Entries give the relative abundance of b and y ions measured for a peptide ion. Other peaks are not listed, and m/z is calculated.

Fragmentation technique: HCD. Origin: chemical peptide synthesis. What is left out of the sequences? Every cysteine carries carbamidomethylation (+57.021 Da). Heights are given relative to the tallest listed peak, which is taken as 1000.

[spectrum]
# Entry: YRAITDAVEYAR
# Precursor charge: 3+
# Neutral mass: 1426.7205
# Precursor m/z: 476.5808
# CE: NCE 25
MZ | abundance | assignment
175.119 | 90 | y1
246.156 | 60 | y2
303.174 | 20 | b5++
319.169 | 60 | y5++
360.687 | 60 | b6++
391.209 | 20 | b3
396.206 | 100 | b7++
409.219 | 370 | y3
445.740 | 20 | b8++
504.293 | 80 | b4
538.262 | 1000 | y4
605.341 | 40 | b5
637.330 | 240 | y5
708.367 | 50 | y6
720.367 | 340 | b6
791.405 | 690 | b7
823.394 | 30 | y7
890.473 | 120 | b8
924.442 | 10 | y8
1019.516 | 20 | b9

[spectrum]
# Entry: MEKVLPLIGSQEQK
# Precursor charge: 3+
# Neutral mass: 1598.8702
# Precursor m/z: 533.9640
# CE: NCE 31
MZ | abundance | assignment
147.113 | 40 | y1
261.090 | 30 | b2
275.171 | 80 | y2
310.156 | 10 | y5++
349.699 | 120 | b6++
389.185 | 20 | b3
395.209 | 50 | y7++
404.214 | 40 | y3
406.241 | 60 | b7++
488.254 | 50 | b4
500.277 | 30 | y9++
532.273 | 50 | y4
601.338 | 130 | b5
619.305 | 160 | y5
670.401 | 60 | y12++
676.326 | 1000 | y6
698.391 | 100 | b6
789.410 | 340 | y7
811.475 | 450 | b7
902.494 | 40 | y8
924.559 | 20 | b8
999.547 | 30 | y9

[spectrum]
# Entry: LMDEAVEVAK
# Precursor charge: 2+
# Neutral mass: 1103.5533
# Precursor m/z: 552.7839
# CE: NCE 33
MZ | abundance | assignment
147.113 | 140 | y1
218.150 | 150 | y2
245.132 | 130 | b2
317.218 | 220 | y3
360.159 | 100 | b3
446.261 | 250 | y4
496.242 | 20 | y9++
545.329 | 160 | y5
616.366 | 230 | y6
745.409 | 200 | y7
860.436 | 1000 | y8
991.477 | 300 | y9

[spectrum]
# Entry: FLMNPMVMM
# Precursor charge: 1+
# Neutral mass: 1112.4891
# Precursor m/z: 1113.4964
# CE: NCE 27
MZ | abundance | assignment
261.160 | 320 | b2
281.099 | 180 | y2
380.167 | 130 | y3
392.200 | 140 | b3
506.243 | 360 | b4
603.296 | 220 | b5
608.260 | 1000 | y5
722.303 | 80 | y6
734.336 | 250 | b6
833.405 | 440 | b7

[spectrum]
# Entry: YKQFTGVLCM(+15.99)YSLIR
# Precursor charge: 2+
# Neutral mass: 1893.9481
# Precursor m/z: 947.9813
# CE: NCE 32
MZ | abundance | assignment
175.119 | 455 | y1
288.203 | 136 | y2
292.166 | 985 | b2
401.287 | 91 | y3
420.224 | 955 | b3
488.319 | 182 | y4
567.293 | 303 | b4
651.382 | 197 | y5
668.340 | 197 | b5
798.418 | 121 | y6
824.430 | 106 | b7
866.450 | 333 | y14++
937.514 | 121 | b8
958.448 | 545 | y7
1071.533 | 803 | y8
1170.601 | 258 | y9
1227.622 | 909 | y10
1328.670 | 758 | y11
1475.739 | 1000 | y12
1603.797 | 455 | y13

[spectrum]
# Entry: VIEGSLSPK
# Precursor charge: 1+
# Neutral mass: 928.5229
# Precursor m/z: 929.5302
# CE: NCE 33
MZ | abundance | assignment
147.113 | 130 | y1
213.160 | 230 | b2
244.166 | 870 | y2
331.198 | 1000 | y3
342.202 | 130 | b3
399.224 | 90 | b4
444.282 | 170 | y4
486.256 | 280 | b5
531.314 | 140 | y5
588.335 | 410 | y6
599.340 | 100 | b6
686.372 | 180 | b7
717.378 | 310 | y7
830.462 | 90 | y8

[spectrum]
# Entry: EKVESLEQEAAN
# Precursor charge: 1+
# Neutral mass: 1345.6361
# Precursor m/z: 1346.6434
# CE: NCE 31
MZ | abundance | assignment
258.145 | 190 | b2
357.213 | 250 | b3
486.256 | 280 | b4
532.236 | 120 | y5
573.288 | 180 | b5
686.372 | 510 | b6
815.415 | 730 | b7
943.473 | 790 | b8
1072.516 | 960 | b9
1143.553 | 1000 | b10
1214.590 | 910 | b11

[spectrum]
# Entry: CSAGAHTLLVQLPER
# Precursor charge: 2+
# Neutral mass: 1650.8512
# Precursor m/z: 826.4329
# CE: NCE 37
MZ | abundance | assignment
175.119 | 600 | y1
248.070 | 90 | b2
319.107 | 80 | b3
376.129 | 80 | b4
401.214 | 590 | y3
514.298 | 110 | y4
584.225 | 230 | b6
603.354 | 80 | y10++
642.357 | 330 | y5
685.272 | 120 | b7
702.902 | 70 | y13++
741.425 | 420 | y6
798.356 | 80 | b8
854.509 | 560 | y7
911.440 | 190 | b9
967.594 | 730 | y8
1068.641 | 1000 | y9
1205.700 | 550 | y10
1276.737 | 90 | y11
1333.759 | 100 | y12
1404.796 | 90 | y13

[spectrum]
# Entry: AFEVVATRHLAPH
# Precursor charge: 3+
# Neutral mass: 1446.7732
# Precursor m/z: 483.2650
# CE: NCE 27
MZ | abundance | assignment
156.077 | 90 | y1
219.113 | 370 | b2
253.130 | 500 | y2
324.167 | 80 | y3
348.155 | 170 | b3
416.233 | 40 | y7++
437.251 | 20 | y4
447.224 | 50 | b4
451.751 | 190 | y8++
501.286 | 410 | y9++
506.272 | 10 | b9++
550.820 | 510 | y10++
562.814 | 10 | b10++
574.310 | 20 | y5
598.333 | 30 | b11++
615.341 | 1000 | y11++
617.329 | 40 | b6
688.875 | 120 | y12++
831.458 | 20 | y7
902.495 | 40 | y8
1001.564 | 20 | y9
1124.621 | 10 | b10

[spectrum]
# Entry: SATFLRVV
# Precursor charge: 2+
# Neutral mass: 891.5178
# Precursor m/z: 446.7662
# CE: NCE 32
MZ | abundance | assignment
118.086 | 100 | y1
159.076 | 390 | b2
217.155 | 50 | y2
260.124 | 100 | b3
317.208 | 110 | y5++
373.256 | 250 | y3
486.340 | 1000 | y4
633.408 | 900 | y5
676.378 | 40 | b6
734.456 | 990 | y6
775.446 | 20 | b7
805.493 | 20 | y7

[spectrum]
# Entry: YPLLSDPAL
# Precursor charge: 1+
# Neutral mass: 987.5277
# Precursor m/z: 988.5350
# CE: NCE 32
MZ | abundance | assignment
203.139 | 40 | y2
261.123 | 680 | b2
300.192 | 670 | y3
374.207 | 950 | b3
415.219 | 160 | y4
487.292 | 530 | b4
502.251 | 30 | y5
574.324 | 160 | b5
615.335 | 60 | y6
689.350 | 1000 | b6
786.403 | 20 | b7
825.472 | 100 | y8
857.440 | 80 | b8

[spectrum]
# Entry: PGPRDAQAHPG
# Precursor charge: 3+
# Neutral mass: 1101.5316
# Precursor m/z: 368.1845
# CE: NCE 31
MZ | abundance | assignment
155.081 | 60 | b2
173.092 | 1000 | y2
204.621 | 10 | b4++
262.135 | 50 | b5++
310.151 | 20 | y3
361.683 | 70 | b7++
381.188 | 10 | y4
397.201 | 10 | b8++
426.210 | 40 | y8++
465.731 | 10 | b9++
474.736 | 40 | y9++
503.247 | 120 | y10++
523.262 | 20 | b5
594.299 | 30 | b6
722.358 | 100 | b7
793.395 | 190 | b8

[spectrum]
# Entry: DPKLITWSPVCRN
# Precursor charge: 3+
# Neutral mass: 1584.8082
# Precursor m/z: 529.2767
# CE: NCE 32
MZ | abundance | assignment
133.061 | 50 | y1
213.087 | 20 | b2
289.162 | 20 | y2
323.160 | 600 | y5++
334.703 | 10 | b6++
341.182 | 30 | b3
366.677 | 110 | y6++
427.742 | 20 | b7++
449.193 | 270 | y3
454.266 | 80 | b4
548.261 | 240 | y4
567.350 | 100 | b5
623.324 | 20 | y10++
645.314 | 1000 | y5
668.398 | 160 | b6
727.385 | 10 | b12++
732.346 | 210 | y6
854.477 | 80 | b7
918.425 | 20 | y7
941.509 | 40 | b8

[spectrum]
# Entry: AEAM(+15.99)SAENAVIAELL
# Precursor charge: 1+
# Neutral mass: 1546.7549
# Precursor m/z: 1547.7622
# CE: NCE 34
MZ | abundance | assignment
201.087 | 190 | b2
245.186 | 20 | y2
272.124 | 320 | b3
419.159 | 350 | b4
506.192 | 350 | b5
577.229 | 250 | b6
706.271 | 250 | b7
820.314 | 280 | b8
891.351 | 1000 | b9
990.420 | 240 | b10
1103.504 | 80 | b11